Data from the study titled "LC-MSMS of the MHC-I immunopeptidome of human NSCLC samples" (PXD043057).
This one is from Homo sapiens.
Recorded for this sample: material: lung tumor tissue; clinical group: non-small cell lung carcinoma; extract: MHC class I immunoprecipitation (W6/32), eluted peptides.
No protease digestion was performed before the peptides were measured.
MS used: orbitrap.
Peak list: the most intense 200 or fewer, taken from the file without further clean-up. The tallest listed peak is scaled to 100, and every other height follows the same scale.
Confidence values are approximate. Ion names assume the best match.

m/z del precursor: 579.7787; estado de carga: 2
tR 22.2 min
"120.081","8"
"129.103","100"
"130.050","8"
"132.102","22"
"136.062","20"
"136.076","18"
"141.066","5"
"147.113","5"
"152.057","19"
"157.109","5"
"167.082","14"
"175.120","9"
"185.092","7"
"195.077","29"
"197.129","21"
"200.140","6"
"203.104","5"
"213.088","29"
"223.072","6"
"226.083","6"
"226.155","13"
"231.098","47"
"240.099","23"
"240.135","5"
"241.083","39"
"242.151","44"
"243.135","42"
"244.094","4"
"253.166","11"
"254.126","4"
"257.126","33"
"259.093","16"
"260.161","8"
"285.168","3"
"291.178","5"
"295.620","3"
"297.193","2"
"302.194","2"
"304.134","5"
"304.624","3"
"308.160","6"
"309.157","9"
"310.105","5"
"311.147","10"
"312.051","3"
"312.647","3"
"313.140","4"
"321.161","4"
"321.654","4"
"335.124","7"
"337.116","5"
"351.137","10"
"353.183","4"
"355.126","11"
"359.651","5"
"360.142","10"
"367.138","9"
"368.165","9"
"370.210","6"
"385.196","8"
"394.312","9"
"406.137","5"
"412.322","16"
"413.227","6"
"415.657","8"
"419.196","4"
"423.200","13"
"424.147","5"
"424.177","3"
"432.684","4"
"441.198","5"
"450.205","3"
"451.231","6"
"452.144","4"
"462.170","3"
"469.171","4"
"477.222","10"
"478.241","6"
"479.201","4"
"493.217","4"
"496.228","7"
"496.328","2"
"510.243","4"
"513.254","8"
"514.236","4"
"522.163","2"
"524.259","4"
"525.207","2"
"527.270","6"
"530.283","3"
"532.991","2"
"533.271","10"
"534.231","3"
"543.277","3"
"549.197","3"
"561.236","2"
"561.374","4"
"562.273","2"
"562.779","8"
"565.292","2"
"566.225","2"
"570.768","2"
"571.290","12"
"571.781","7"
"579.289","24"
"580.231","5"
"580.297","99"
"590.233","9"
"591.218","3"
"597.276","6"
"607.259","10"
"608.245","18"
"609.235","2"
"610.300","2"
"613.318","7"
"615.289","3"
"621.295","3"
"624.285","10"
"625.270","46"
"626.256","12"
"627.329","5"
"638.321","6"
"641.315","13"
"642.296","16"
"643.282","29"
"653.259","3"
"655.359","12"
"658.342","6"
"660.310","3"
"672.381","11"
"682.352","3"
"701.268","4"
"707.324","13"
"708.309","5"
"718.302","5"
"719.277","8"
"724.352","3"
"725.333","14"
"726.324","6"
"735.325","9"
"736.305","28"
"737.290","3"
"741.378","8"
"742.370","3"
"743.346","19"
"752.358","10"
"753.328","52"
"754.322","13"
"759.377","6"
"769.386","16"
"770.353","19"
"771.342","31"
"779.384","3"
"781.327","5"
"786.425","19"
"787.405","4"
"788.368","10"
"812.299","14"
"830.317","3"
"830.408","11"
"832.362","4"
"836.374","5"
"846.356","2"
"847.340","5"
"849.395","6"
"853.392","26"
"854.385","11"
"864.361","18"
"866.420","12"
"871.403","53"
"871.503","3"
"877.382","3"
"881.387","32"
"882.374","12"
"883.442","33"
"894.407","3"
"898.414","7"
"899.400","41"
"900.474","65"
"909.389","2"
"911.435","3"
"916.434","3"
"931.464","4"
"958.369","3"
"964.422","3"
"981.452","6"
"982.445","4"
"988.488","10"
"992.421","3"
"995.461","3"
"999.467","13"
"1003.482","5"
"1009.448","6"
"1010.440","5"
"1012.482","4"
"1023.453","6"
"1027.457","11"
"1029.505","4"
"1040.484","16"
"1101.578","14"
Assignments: 900.474 is y7 | 871.403 is a7 | 753.328 is b6-H2O | 231.098 is a2 | 625.270 is b5-H2O | 242.151 is y2-H2O | 243.135 is y2-NH3 | 899.400 is b7 | 241.083 is b2-H2O | 883.442 is y7-NH3 | 881.387 is b7-H2O | 771.342 is b6 | 643.282 is b5 | 132.102 is y1 | 743.346 is a6 | 786.425 is y6 | 259.093 is b2 | 999.467 is a8 | 655.359 is y5-NH3 | 626.256 is b5-NH3 | 882.374 is b7-NH3 | 355.126 is b3-H2O | 672.381 is y5 | 1027.457 is b8 | 513.254 is internal-NNRQ | 385.196 is internal-NNR | 260.161 is y2 | 1009.448 is b8-H2O | 527.270 is internal-NRQQ | 370.210 is y3-H2O | 413.227 is internal-RQQ | 441.198 is b7-H2O++ | 1029.505 is y8 | 1012.482 is y8-NH3 | 313.140 is b5-H2O++ | 514.236 is b8++ | 469.171 is b4-H2O | 615.289 is a5 | 450.205 is b7++
Sequence: EENNRQQQL (99%)
Chemical formula: C45H75N17O19
Calculated mass: 1157.5425 Da
Precursor mass error: +0.3 ppm
Explained intensity: 36%
Protein: Unconventional myosin-Va (MYO5A, Q9Y4I1)
Location: 1376-1384
Species: Homo sapiens
Observed mass: 1157.543 Da